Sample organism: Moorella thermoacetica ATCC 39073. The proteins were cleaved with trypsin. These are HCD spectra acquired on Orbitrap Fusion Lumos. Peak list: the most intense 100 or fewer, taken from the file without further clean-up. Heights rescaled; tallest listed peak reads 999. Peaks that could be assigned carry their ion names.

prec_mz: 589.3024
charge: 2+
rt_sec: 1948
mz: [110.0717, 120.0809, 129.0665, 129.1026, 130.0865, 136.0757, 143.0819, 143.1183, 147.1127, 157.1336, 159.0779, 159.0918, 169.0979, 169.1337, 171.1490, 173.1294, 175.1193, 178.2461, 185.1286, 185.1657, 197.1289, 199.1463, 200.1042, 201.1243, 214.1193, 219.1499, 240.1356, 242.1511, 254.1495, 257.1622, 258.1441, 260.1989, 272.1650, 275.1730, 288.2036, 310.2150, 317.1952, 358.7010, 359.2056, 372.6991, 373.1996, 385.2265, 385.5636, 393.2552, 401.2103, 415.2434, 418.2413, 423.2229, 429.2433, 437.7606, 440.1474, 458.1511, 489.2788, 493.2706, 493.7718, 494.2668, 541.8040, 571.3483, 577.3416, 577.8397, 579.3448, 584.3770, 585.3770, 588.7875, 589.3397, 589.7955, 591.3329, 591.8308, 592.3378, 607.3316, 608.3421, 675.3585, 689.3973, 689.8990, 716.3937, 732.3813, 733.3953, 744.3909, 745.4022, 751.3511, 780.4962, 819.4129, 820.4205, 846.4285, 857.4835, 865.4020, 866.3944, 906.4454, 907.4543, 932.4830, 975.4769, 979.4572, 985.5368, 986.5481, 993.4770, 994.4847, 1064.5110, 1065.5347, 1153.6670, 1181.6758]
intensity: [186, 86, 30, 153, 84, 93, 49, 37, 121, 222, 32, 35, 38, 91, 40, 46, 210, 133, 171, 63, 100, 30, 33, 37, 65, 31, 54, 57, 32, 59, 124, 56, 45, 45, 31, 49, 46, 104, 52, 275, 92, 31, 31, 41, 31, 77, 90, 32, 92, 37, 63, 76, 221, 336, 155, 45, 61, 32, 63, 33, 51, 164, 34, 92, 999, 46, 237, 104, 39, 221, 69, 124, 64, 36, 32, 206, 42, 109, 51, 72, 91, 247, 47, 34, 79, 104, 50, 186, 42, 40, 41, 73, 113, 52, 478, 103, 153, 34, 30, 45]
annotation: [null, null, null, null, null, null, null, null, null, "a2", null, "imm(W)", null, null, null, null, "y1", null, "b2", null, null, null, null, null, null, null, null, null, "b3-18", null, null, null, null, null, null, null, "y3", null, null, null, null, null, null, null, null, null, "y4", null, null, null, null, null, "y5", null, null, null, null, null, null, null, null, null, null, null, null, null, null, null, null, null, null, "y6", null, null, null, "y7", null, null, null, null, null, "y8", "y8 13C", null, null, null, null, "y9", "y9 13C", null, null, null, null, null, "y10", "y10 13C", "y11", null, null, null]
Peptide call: LASSSGWATAAR
Est. probability: 0.99
Modified residues: none; Molecular formula: C50H80N16O17; Theoretical neutral mass: 1176.5887 Da; Mass error: +1.3 ppm; Explained intensity: 27%; Cleavages seen: 10 of 11; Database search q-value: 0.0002; Measured neutral mass: 1176.590 Da